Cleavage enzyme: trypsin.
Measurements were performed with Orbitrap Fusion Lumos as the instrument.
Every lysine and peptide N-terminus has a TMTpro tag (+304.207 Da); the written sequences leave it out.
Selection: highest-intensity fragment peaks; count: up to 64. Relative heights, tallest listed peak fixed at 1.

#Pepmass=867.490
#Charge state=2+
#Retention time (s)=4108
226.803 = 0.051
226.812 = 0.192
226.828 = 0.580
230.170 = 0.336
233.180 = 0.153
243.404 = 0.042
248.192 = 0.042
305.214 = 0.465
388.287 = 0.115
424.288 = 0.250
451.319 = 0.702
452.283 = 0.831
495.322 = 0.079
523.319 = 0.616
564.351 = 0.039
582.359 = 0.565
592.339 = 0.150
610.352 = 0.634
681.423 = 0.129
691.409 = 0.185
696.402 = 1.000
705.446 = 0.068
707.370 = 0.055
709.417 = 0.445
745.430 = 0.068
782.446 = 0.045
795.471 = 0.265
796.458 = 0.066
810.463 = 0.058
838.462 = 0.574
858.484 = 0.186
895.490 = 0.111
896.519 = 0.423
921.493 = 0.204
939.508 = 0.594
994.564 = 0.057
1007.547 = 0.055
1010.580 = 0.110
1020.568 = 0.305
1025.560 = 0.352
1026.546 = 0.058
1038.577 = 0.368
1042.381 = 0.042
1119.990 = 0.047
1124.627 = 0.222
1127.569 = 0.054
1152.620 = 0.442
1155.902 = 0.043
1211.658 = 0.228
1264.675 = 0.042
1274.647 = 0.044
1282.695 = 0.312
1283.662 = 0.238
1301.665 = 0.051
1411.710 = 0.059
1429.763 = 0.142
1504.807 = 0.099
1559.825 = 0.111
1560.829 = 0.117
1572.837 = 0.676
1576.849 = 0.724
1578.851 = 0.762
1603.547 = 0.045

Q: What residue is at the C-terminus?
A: The residue is lysine (K).

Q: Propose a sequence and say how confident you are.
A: FASVETVNMK [confident, 99%]

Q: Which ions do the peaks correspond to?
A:
cleaved tag: 305.214
a1: 424.288
y1: 451.319
b1: 452.283
a2: 495.322
b2: 523.319
y2-H2O: 564.351
y2: 582.359
b3-H2O: 592.339
b3: 610.352
a4: 681.423
b4-H2O: 691.409
y3: 696.402
b4: 709.417
y4: 795.471
a5: 810.463
b5: 838.462
precursor-H2O++: 858.484
y5: 896.519
b6-H2O: 921.493
b6: 939.508
y6-H2O: 1007.547
a7: 1010.580
b7-H2O: 1020.568
y6: 1025.560
b7: 1038.577
y7: 1124.627
b8: 1152.620
y8: 1211.658
y9: 1282.695
b9: 1283.662

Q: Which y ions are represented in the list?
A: y1, y2, y3, y4, y5, y6, y7, y8 and y9.

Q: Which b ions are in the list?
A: b1, b2, b3, b4, b5, b6, b7, b8 and b9.

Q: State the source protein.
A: Type II secretion system protein GspH (Bd1590, Q6MMN6), residues 127 to 136.